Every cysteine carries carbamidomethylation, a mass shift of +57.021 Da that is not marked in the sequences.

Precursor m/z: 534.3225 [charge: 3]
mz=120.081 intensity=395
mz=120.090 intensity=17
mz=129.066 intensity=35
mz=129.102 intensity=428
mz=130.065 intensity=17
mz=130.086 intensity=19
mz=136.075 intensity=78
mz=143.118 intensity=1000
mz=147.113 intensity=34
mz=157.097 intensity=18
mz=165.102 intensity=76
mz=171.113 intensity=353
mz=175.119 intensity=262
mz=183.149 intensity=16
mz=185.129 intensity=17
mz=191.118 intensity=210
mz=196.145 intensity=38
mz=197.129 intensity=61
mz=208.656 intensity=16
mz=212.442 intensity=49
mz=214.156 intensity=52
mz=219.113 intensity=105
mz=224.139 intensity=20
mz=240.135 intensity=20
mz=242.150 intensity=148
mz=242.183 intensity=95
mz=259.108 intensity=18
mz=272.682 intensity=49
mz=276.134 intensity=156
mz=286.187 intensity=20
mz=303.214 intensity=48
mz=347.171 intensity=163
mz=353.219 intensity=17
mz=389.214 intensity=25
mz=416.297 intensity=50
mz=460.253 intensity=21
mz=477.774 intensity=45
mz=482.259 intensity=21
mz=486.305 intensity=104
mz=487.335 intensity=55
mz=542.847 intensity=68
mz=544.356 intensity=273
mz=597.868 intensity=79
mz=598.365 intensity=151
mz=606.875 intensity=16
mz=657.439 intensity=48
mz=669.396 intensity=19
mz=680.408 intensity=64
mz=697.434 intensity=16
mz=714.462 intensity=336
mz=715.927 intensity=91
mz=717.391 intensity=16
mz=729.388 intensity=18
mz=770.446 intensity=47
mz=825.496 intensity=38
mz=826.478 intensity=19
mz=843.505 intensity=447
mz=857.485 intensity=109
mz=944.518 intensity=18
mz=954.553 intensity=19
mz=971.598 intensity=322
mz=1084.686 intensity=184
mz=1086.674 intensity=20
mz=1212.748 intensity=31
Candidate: GIAFQLKEGLGALKR (confident)
Mods: none
Chemical formula: C73H125N21O19
Calculated mass: 1599.9461 Da
Explained intensity: 80%
Cleavages seen: 13 of 14
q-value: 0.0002
From protein: ATP-dependent RNA helicase SUPV3L1/SUV3 (SAMN04488557_3139, A0A1I7NS09)
Position in protein: 635-649
Observed mass: 1599.946 Da
Fragment annotation:
mz,ion
120.081,immonium F
129.066,int(GA)
143.118,a2
171.113,b2
175.119,y1
185.129,int(IA)
191.118,int(AF-CO)
208.656,y3(2+)
214.156,a3
219.113,int(AF)
224.139,b3-H2O
242.150,b3
272.682,y5(2+)
276.134,int(FQ)
286.187,y2-NH3
303.214,y2
347.171,int(AFQ)
416.297,y3
460.253,int(IAFQ)
486.305,y9(2+)
487.335,y4
542.847,y10(2+)
544.356,y5
597.868,y11-H2O(2+)
598.365,y11-NH3(2+)
606.875,y11(2+)
657.439,y6
680.408,y12(2+)
697.434,y7-NH3
714.462,y7
715.927,y13(2+)
825.496,y8-H2O
826.478,y8-NH3
843.505,y8
944.518,b9
971.598,y9
1084.686,y10
1212.748,y11

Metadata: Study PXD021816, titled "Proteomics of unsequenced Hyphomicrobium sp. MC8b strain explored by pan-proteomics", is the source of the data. In terms of species, the sample is from Hyphomicrobium sp. MC8b. The proteins had been digested by trypsin. MS instrument: Q Exactive HF.